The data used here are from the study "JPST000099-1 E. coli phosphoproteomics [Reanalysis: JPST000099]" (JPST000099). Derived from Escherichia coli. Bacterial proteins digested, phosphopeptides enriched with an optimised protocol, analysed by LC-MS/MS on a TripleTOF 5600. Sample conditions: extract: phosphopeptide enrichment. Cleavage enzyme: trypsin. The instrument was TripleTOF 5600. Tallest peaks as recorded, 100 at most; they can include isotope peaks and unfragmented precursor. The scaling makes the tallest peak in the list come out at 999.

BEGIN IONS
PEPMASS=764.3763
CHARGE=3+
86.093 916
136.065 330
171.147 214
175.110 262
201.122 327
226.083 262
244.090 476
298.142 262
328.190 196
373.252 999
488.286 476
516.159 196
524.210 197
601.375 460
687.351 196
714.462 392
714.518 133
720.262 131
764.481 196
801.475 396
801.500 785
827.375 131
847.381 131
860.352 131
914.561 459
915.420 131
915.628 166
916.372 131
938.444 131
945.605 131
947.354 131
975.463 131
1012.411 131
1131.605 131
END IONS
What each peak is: 86.093 (L/I immonium), 201.122 (int. LS), 226.083 (b2-H2O), 244.090 (b2), 328.190 (int. DVL), 373.252 (y3), 488.286 (y4), 601.375 (y5), 714.462 (y6), 801.475 (y7), 860.352 (b7), 914.561 (y8)
Top hit: ENLSDWDTDSDVLSLLDVVR
Estimated confidence: 90%
Other contenders: none
Mods: none | Chemical formula: C98H155N25O38 | Theoretical neutral mass: 2290.0965 Da | Explained intensity: 56% | Backbone bonds with an ion: 8 of 19 | From protein: NAD-dependent malic enzyme (maeA, P26616) | Neutral mass: 2290.107 Da | Residues the ladder does not order: E1-N2, L3-D7, T8-V12, V18-R20